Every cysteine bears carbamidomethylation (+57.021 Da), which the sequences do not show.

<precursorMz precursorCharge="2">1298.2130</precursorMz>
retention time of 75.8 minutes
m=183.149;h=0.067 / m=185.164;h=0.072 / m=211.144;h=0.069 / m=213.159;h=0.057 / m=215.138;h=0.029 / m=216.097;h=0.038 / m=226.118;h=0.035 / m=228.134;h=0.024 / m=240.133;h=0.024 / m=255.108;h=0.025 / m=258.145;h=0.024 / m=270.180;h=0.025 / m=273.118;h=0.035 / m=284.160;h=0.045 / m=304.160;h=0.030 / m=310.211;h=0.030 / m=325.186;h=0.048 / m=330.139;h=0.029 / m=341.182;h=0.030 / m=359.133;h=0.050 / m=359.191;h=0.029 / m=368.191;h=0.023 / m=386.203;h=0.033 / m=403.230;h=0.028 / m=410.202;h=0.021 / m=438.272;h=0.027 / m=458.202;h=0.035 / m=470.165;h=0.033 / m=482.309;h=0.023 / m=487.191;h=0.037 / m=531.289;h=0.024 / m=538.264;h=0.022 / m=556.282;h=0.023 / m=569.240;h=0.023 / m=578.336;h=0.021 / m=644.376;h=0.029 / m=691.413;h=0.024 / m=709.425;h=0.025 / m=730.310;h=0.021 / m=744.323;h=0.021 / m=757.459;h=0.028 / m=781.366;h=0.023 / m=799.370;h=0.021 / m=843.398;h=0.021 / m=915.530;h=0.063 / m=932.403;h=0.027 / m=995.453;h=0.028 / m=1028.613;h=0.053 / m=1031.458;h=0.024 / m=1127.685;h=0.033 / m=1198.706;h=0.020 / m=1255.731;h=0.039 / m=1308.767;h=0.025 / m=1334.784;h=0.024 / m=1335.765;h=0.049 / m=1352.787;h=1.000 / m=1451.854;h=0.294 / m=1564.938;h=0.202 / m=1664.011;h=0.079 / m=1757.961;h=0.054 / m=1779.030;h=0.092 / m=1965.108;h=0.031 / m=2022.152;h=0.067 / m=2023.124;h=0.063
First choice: STLGSQGWDVIVPGAVLGTLLQVER (prob. 99%)
Monoisotopic mass: 2594.4068 Da
Error: +1.8 ppm
Intensity explained: 82%
Bond coverage: 18 of 24
Precursor neutral mass: 2594.411 Da
Residues the ladder does not order: S1-G4, S5-Q6, G18-T19, E24-R25
Interpreted peaks:
304.160: y2
403.230: y3
531.289: y4
644.376: y5
757.459: y6
915.530: y8
1028.613: y9
1127.685: y10
1198.706: y11
1255.731: y12
1352.787: y13
1451.854: y14
1564.938: y15
1664.011: y16
1779.030: y17
1965.108: y18
2022.152: y19
359.191: b4
932.403: b9
386.203: y3-NH3
1334.784: y13-H2O
1335.765: y13-NH3
284.160: b3-H2O
341.182: b4-H2O
799.370: b8-H2O
185.164: internal VI-CO
213.159: internal VI
215.138: internal TL
216.097: internal SQ
226.118: internal PGA
228.134: internal QV
240.133: internal LGS-H2O
255.108: internal GSQ-H2O
258.145: internal LGS
270.180: internal VLG
273.118: internal GSQ
310.211: internal IVP
325.186: internal VPGA
330.139: internal GSQG
359.133: internal GWD
438.272: internal PGAVL
458.202: internal GWDV
487.191: internal QGWD

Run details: enzyme=trypsin. Ions fragmented via HCD.